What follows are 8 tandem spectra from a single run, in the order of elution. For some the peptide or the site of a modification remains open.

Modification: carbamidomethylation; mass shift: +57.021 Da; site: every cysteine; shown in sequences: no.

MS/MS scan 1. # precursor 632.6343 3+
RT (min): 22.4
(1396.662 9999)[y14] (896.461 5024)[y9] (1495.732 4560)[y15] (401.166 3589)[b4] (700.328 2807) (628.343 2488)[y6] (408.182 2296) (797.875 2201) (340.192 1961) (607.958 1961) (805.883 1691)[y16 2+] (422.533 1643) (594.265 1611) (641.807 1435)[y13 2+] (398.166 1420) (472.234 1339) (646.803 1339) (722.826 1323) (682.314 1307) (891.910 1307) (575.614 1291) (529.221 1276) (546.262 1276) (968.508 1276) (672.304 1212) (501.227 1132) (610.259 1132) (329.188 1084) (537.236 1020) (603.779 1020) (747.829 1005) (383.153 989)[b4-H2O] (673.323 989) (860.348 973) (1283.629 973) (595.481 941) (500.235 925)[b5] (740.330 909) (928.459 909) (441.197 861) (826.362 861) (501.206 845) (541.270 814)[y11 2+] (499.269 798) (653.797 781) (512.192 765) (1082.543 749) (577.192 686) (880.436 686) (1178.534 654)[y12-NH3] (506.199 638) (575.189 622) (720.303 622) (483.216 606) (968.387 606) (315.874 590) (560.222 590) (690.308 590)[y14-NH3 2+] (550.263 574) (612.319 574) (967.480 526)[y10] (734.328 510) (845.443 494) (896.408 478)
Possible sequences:
  DGLDVNSNNAAT(-18.01)NPNGVNK [40%]
  other [60%]

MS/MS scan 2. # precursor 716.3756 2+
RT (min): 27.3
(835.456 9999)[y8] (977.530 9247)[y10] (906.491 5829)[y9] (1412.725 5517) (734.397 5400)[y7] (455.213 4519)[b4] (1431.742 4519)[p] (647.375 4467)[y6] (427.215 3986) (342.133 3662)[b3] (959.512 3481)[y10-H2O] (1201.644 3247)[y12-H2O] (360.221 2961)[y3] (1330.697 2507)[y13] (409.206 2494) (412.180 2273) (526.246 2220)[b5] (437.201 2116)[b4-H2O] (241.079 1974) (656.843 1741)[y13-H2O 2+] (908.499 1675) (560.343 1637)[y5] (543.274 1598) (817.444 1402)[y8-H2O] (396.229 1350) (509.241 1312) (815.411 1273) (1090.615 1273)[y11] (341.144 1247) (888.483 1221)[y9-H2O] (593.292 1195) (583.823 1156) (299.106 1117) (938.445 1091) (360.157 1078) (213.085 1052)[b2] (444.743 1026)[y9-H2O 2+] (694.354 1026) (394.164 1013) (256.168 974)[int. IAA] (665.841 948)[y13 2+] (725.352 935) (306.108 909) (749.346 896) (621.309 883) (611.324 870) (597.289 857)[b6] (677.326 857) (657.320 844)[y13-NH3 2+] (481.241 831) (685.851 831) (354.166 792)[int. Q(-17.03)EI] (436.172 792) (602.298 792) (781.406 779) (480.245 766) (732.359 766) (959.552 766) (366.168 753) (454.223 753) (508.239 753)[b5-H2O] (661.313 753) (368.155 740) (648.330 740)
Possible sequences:
  TQ(-17.03)EIAATSSTVNVK [40%]
  other [60%]

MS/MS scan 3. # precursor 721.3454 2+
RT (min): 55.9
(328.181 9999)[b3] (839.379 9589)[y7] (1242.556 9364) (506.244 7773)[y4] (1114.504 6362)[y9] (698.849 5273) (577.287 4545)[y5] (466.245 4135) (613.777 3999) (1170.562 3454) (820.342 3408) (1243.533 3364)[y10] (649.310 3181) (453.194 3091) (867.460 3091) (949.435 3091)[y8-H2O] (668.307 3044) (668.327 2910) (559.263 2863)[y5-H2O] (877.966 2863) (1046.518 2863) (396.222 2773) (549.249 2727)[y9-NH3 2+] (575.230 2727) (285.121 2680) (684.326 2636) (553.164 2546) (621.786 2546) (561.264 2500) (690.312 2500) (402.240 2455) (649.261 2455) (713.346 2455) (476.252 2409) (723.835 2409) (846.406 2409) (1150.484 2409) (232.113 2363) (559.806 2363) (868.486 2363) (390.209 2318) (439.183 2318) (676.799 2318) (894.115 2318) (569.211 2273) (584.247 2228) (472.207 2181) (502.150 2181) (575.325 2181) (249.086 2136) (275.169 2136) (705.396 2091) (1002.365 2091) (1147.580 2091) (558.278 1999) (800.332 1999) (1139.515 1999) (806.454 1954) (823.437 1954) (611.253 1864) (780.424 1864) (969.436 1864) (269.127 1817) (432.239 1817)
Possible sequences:
  VVEFQDFATEQ(+0.98)K [50%]
  other [50%]

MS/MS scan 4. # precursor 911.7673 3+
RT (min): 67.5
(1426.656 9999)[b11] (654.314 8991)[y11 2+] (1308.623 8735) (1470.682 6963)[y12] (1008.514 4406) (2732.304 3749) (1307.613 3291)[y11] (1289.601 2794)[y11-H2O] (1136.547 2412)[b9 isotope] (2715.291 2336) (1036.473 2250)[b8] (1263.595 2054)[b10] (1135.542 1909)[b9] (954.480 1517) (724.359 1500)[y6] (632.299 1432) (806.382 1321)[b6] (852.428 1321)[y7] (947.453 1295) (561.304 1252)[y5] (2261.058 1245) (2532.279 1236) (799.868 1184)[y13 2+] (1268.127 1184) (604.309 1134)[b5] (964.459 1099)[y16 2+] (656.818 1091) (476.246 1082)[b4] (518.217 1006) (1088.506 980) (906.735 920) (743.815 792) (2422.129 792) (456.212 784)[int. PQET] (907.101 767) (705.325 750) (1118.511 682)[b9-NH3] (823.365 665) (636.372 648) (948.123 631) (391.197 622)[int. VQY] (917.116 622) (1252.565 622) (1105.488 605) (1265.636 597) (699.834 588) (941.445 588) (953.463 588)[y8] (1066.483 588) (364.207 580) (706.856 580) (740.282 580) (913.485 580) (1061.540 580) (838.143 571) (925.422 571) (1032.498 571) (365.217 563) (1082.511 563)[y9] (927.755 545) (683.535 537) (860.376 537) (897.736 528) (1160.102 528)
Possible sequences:
  LYAQQW(+15.99)TEVQYPQETQYDLTGR [90%]
Share of listed intensity explained: 53%
Residues whose order the peaks leave open: L1-Q4, T7-E8, P12-Q13, D18-R22

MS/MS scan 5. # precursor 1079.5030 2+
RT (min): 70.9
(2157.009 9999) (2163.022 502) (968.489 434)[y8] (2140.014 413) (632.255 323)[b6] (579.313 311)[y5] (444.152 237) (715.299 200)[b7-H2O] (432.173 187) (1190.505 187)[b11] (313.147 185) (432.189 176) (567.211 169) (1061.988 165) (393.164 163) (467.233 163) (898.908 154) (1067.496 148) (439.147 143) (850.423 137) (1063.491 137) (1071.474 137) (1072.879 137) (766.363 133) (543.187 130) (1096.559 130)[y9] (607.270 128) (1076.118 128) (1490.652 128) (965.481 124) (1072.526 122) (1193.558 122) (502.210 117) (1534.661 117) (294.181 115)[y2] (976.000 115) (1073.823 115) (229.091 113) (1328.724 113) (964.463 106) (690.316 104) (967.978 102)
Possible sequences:
  EN(+0.98)SQTATTDIQQNFIGDFK [45%]
  ENSQ(+0.98)TATTDIQQNFIGDFK [25%]
  other [30%]
The doubt is over which residue is modified.

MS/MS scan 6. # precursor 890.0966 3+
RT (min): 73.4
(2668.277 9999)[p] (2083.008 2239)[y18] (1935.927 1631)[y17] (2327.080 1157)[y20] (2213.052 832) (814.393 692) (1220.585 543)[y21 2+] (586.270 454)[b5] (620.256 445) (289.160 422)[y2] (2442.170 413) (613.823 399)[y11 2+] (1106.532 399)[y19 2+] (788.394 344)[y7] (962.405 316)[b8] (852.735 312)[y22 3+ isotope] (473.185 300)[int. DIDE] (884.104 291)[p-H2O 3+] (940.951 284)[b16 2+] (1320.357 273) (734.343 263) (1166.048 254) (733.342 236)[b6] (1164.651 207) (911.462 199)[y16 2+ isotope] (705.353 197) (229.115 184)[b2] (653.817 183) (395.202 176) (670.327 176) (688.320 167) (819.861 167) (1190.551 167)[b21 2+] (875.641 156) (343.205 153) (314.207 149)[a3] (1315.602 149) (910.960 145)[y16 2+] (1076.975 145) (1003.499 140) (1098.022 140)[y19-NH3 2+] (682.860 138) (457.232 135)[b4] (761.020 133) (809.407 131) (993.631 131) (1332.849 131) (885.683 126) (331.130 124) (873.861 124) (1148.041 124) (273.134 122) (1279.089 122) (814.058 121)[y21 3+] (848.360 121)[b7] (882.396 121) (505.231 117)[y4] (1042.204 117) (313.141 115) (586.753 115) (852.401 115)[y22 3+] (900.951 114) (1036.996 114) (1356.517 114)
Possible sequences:
  IDIDEFN(+0.98)NTIEHPILDPSVTDNR [90%]
  IDIDEFNN(+0.98)TIEHPILDPSVTDNR [5%]
The doubt is over which residue is modified.
Share of listed intensity explained: 74%
Residues whose order the peaks leave open: T9-H12, P13-D16, P17-V19, T20-D21, N22-R23

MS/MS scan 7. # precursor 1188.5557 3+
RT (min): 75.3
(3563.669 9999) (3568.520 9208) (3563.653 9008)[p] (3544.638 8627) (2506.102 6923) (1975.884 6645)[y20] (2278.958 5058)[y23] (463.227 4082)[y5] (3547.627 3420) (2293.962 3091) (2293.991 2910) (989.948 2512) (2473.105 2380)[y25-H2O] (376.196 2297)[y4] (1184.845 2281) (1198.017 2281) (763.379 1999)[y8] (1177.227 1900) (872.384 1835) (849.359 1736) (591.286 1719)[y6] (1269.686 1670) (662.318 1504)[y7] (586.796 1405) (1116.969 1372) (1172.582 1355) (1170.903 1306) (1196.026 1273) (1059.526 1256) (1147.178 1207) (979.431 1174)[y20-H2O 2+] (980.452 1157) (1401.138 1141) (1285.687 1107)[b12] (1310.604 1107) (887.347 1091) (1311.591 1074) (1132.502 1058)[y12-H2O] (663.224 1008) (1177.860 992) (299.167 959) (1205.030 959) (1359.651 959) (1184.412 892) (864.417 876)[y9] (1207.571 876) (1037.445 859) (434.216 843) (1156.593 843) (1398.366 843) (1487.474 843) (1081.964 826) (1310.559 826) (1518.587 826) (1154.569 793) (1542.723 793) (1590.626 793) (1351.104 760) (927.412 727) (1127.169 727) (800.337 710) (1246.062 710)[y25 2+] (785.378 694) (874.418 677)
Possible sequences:
  AIGQSNEM(+15.99)LIVIDGMPINN(+0.98)GNNTNDGTTAQSSGGR [55%]
  AIGQSNEM(+15.99)LIVIDGMPINNGN(+0.98)NTNDGTTAQSSGGR [10%]
  AIGQSNEM(+15.99)LIVIDGMPIN(+0.98)NGNNTNDGTTAQSSGGR [10%]
  AIGQSNEM(+15.99)LIVIDGMPINNGNN(+0.98)TNDGTTAQSSGGR [5%]
  other [20%]
The doubt is over which residue is modified.

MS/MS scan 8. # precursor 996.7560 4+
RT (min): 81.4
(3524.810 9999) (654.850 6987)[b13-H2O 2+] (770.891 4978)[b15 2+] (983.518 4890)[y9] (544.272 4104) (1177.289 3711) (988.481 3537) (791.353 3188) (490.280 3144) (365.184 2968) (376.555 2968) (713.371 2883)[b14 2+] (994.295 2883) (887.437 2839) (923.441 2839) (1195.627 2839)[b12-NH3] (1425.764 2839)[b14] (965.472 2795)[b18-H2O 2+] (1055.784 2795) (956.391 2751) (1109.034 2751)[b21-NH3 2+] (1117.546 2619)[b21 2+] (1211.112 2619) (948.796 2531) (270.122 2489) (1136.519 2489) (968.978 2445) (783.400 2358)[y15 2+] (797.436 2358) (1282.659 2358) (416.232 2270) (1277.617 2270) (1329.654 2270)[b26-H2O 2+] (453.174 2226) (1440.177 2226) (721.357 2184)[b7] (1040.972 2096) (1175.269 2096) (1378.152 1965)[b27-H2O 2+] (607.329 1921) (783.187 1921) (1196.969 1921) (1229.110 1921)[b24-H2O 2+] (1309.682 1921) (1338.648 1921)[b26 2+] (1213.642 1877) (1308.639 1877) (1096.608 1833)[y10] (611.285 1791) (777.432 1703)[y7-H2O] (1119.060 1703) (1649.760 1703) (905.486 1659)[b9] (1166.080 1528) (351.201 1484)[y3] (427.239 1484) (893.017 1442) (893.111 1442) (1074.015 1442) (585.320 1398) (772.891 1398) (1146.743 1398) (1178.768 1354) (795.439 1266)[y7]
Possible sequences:
  TTVTNFGLAHVANVDPFYNTALAGSNPNLTSPLSFGFK via the M+1 peak [65%]
  TTVTNFGLAHVANVDPFYNTALAGSNPN(+0.98)LTSPLSFGFK [20%]
The 1 Da shift has two readings: isotope or deamidation.

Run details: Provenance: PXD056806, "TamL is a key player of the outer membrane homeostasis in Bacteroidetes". The analysed material came from Flavobacterium johnsoniae. The sample: medium: CYE medium. The peptides result from digestion with trypsin. Acquisition was done on timsTOF Pro.